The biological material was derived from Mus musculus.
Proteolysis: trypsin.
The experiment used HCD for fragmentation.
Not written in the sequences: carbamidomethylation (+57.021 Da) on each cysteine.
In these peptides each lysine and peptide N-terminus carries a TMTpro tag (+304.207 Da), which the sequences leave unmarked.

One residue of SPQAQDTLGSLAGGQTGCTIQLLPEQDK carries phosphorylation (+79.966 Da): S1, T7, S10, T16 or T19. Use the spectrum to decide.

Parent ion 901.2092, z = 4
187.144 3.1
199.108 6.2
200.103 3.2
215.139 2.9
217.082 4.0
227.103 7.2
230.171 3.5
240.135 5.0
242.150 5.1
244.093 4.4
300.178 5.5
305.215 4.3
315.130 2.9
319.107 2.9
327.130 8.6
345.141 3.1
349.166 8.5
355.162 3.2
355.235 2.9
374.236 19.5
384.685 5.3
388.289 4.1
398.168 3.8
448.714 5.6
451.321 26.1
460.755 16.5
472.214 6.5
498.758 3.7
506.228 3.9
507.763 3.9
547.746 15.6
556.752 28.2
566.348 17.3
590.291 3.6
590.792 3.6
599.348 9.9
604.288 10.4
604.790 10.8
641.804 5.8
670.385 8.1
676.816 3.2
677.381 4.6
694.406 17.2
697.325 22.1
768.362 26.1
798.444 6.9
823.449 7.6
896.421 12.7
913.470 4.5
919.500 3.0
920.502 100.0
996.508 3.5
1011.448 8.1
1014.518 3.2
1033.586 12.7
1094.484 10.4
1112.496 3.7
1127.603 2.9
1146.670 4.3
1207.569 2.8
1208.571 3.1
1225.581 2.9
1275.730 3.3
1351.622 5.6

On the basis of b3 at 697.325, b4 at 768.362 and b5 at 896.421, the site that fits is S1, not T7. The site that agrees with b3 at 697.325, b4 at 768.362 and b5 at 896.421 is S1 and not S10. b3 at 697.325, b4 at 768.362 and b5 at 896.421 can be explained by S1 but not by T16. So it is S1: S[+79.9663]PQAQDTLGSLAGGQTGCTIQLLPEQDK.

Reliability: near certain
Fragment annotation:
451.321 → y1
566.348 → y2
694.406 → y3
823.449 → y4
920.502 → y5
460.755 → y5^2+
1033.586 → y6
1146.670 → y7
472.214 → b1
697.325 → b3
768.362 → b4
896.421 → b5
1011.448 → b6
1112.496 → b7
1225.581 → b8
677.381 → y3-17
599.348 → b3-98
670.385 → b4-98
798.444 → b5-98
913.470 → b6-98
1014.518 → b7-98
1094.484 → b7-18
1127.603 → b8-98
1207.569 → b8-18
1351.622 → b10-18
187.144 → internal-TL-28
199.108 → internal-PE-28
200.103 → internal-QA
215.139 → internal-TL
217.082 → internal-DT
227.103 → internal-PE
242.150 → internal-IQ
244.093 → internal-QD
315.130 → internal-AQD
319.107 → internal-TGC
327.130 → internal-QDT-18
345.141 → internal-QDT
355.162 → internal-PEQ
355.235 → internal-IQL
305.215 → whole tag
1208.571 → b8-18 isotope